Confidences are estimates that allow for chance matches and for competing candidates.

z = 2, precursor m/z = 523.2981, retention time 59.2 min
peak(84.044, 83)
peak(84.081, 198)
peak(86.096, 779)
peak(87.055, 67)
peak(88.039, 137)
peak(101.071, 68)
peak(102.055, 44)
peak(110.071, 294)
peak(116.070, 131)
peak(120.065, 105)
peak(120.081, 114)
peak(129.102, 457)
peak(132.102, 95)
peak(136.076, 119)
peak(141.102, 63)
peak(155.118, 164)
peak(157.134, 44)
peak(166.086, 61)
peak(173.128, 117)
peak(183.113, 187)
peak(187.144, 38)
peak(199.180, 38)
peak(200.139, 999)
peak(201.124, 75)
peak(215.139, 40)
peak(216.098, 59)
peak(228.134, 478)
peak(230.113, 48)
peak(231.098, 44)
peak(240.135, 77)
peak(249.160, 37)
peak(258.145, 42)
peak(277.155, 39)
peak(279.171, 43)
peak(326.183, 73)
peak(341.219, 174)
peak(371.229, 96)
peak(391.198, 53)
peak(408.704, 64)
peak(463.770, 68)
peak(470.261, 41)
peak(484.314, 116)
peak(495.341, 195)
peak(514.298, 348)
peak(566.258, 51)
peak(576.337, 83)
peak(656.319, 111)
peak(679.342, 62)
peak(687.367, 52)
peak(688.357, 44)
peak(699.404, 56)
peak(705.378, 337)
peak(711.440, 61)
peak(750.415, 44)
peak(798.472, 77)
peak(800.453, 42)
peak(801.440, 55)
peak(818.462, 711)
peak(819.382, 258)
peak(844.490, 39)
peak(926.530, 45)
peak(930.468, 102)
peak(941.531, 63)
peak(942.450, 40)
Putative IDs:
1. NLLEKISQT (0.99)
Mods: none
Chemical formula: C45H80N12O16
Monoisotopic mass: 1044.5815 Da
Explained intensity: 65%
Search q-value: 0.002
Species: Homo sapiens
Observed mass: 1044.582 Da
Annotated peaks: 120.065 is y1+; 576.337 is y5+; 705.378 is y6+; 818.462 is y7+; 228.134 is b2+; 341.219 is b3+; 470.261 is b4+; 711.440 is b6+; 798.472 is b7+; 926.530 is b8+; 463.770 is b8++; 102.055 is y1-H2O+; 230.113 is y2-H2O+; 231.098 is y2-NH3+; 687.367 is y6-H2O+; 688.357 is y6-NH3+; 800.453 is y7-H2O+; 801.440 is y7-NH3+; 87.055 is a1+; 200.139 is a2+; 514.298 is parent-H2O++; 173.128 is int(IS-CO); 183.113 is int(IS-H2O); 201.124 is int(IS); 216.098 is int(SQ); 240.135 is int(EK-H2O); 258.145 is int(EK); 371.229 is int(LEK); 484.314 is int(LLEK); 84.044 is Imm-E-H2O; 84.081 is Imm-K-NH3; 86.096 is Imm-L/I; 101.071 is Imm-Q
Likely also present: NLYAQMHGL/2 at m/z 523.76, with 132.102 is y1+; 326.183 is y3+; 391.198 is b3+; 656.319 is y6+; 819.382 is y7+

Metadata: Species: Homo sapiens. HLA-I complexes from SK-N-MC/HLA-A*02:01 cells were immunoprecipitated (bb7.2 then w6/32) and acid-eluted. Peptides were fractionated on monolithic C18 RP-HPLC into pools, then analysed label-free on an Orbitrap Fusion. Sample details: run type: fraction series; strain: SK-N-MC expressing HLA-A*02:01; material: cells; health: Ewing sarcoma; treatment: interferon gamma; dose: 100 IU/mL; time: 24 h; extract: HLA class I peptides (bb7.2 immunoprecipitation); fraction: 1. Note that the peptides were measured with no protease digestion. Run on Orbitrap Fusion, fragmented with HCD.